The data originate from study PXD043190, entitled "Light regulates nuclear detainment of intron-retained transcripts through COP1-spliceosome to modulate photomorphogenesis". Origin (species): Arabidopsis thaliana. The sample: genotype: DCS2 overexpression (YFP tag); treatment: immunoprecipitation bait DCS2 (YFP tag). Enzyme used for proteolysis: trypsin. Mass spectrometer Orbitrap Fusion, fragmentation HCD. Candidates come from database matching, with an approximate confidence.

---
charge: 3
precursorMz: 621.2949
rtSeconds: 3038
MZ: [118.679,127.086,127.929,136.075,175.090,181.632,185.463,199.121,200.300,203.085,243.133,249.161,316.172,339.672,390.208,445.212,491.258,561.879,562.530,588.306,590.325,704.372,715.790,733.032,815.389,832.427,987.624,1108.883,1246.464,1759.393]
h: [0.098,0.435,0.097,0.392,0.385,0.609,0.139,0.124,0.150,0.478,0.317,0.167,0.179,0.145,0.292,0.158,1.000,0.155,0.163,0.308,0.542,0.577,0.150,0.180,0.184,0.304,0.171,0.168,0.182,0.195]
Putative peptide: AMLEVDDQQQNVTSQR [confident, 99%]
Mods: none
Calculated monoisotopic mass: 1860.8636 Da
Error: -0.4 ppm
Intensity explained: 50%
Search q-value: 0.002
Neutral mass: 1860.863 Da
Order not shown by the fragments: A1-M2, V5-Q9, S14-R16
Peak assignments: y4 = 491.26; y6 = 704.37; y5 = 590.33; b2 = 203.09; a2 = 175.09; int(LE) = 243.13; y7 = 832.43; y3 = 390.21; b3 = 316.17; b4 = 445.21